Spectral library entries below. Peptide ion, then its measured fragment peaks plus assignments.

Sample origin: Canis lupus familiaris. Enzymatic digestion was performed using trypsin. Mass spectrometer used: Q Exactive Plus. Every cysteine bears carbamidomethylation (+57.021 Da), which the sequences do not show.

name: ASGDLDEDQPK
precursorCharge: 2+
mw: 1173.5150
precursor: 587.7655
peaks:
  - [83.061, 17]
  - [84.081, 24, "imm K-NH3"]
  - [86.061, 8]
  - [86.097, 100, "imm L/I"]
  - [87.056, 6]
  - [89.071, 6]
  - [101.071, 13, "imm Q"]
  - [102.055, 9, "imm E"]
  - [110.072, 12]
  - [117.066, 6, "SG-CO internal"]
  - [131.082, 56, "a2"]
  - [136.076, 8]
  - [145.061, 17, "SG internal"]
  - [147.113, 47, "y1"]
  - [155.081, 6]
  - [159.076, 49, "b2"]
  - [173.129, 7]
  - [175.119, 29]
  - [187.072, 6]
  - [188.104, 6, "a3"]
  - [198.087, 18, "b3-H2O"]
  - [200.103, 9]
  - [201.123, 18, "DL-CO internal"]
  - [215.139, 6]
  - [216.098, 8, "b3"]
  - [218.150, 8]
  - [229.117, 10, "DL internal"]
  - [242.150, 7]
  - [243.132, 8]
  - [244.165, 72, "y2"]
  - [245.076, 12, "DE internal"]
  - [258.107, 13]
  - [258.144, 20]
  - [260.087, 39, "SGD internal"]
  - [260.197, 13]
  - [276.156, 8]
  - [283.144, 8]
  - [300.156, 8]
  - [301.187, 6]
  - [311.136, 6]
  - [331.125, 17, "b4"]
  - [331.232, 6]
  - [342.220, 6]
  - [345.180, 6]
  - [346.210, 14]
  - [354.214, 12, "y3-H2O"]
  - [355.197, 24, "y3-NH3"]
  - [360.197, 11]
  - [372.227, 7, "y3"]
  - [373.171, 7, "SGDL internal"]
  - [398.242, 15]
  - [414.236, 8]
  - [416.213, 6]
  - [426.247, 8]
  - [487.250, 14, "y4"]
  - [517.298, 54]
  - [530.229, 6]
  - [616.294, 20, "y5"]
  - [642.323, 7]
  - [731.320, 55, "y6"]
  - [844.403, 22, "y7"]
  - [959.435, 9, "y8"]
  - [1016.452, 19, "y9"]
  - [1060.455, 7]
Probability: 0.99